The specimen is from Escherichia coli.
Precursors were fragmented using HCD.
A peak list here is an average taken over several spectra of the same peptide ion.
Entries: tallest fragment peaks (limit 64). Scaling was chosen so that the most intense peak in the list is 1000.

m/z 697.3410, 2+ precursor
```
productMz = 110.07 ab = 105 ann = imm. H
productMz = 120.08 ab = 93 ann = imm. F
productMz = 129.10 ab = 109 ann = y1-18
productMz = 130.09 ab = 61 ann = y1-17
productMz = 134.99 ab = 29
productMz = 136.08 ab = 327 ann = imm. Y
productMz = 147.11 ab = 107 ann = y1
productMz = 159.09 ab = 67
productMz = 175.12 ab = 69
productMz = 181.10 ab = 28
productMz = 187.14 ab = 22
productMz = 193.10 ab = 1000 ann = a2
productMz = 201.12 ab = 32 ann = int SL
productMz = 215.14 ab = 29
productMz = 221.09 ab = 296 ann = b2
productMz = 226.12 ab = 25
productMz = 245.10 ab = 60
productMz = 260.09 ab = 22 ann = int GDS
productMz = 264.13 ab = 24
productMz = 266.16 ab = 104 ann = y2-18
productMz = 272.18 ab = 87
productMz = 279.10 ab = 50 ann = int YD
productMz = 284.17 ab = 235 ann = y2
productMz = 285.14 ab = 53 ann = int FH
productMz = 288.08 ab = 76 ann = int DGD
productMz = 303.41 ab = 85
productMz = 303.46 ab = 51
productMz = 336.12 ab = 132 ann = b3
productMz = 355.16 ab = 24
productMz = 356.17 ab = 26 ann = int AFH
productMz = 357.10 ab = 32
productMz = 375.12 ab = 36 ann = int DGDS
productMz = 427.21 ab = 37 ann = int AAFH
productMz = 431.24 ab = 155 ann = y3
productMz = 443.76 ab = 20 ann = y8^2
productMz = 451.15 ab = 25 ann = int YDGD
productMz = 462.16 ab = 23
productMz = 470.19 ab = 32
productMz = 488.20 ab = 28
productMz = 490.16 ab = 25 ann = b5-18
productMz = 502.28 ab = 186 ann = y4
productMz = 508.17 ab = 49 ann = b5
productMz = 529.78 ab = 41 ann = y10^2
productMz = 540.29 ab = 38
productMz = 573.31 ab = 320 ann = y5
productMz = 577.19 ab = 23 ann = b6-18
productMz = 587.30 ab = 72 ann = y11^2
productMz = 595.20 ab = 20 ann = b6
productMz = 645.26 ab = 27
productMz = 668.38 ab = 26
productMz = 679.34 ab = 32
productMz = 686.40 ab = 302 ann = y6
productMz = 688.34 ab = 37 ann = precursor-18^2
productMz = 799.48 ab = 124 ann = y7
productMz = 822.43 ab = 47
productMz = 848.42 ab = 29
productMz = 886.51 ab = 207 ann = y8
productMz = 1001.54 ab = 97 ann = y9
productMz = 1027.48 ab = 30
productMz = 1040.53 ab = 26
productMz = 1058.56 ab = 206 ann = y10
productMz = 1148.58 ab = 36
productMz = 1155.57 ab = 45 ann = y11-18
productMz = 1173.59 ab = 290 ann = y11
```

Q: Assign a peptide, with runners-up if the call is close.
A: GYDGDSLLAAFHK (prob. 0.99)

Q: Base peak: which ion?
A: m/z 193.10 is assigned as a2, that is, the first 2 residues (GY), charge 1+, minus CO.

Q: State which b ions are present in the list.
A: b2, b3, b5 and b6.

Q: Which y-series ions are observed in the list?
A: y1, y2, y3, y4, y5, y6, y7, y8, y9, y10 and y11.